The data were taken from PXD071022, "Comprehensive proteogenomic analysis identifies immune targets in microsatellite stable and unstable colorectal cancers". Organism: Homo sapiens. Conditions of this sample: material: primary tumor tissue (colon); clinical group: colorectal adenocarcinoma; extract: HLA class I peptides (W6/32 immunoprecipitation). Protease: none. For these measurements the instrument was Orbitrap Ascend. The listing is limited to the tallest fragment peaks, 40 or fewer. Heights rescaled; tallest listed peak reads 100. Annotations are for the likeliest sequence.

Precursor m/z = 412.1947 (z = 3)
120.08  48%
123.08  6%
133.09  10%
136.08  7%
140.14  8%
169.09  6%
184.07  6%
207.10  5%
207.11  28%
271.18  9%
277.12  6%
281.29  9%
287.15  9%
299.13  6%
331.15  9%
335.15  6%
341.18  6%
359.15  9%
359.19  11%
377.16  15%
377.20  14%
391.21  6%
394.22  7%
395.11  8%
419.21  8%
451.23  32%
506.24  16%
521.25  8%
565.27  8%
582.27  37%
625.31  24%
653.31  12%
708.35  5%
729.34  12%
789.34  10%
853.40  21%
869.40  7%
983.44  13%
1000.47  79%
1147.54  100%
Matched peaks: y3+ (451.23), y4+ (582.27), y5+ (729.34), y7+ (1000.47), y8+ (1147.54), b3+ (391.21), b4+ (506.24), b5+ (653.31), y2-H2O+ (277.12), y7-NH3+ (983.44), y8-H2O++ (565.27), a2+ (207.11), a5+ (625.31), int FRD (419.21), immonium F (120.08)
Ranking:
* SFRDFMREF: 99%
Modified residues: none; Monoisotopic mass: 1233.5601 Da; Explained intensity: 66%; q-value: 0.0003; From protein: Calpain-1 catalytic subunit (CAPN1, P07384); Taxon: Homo sapiens; Order not fixed by the main ion series: R7-F9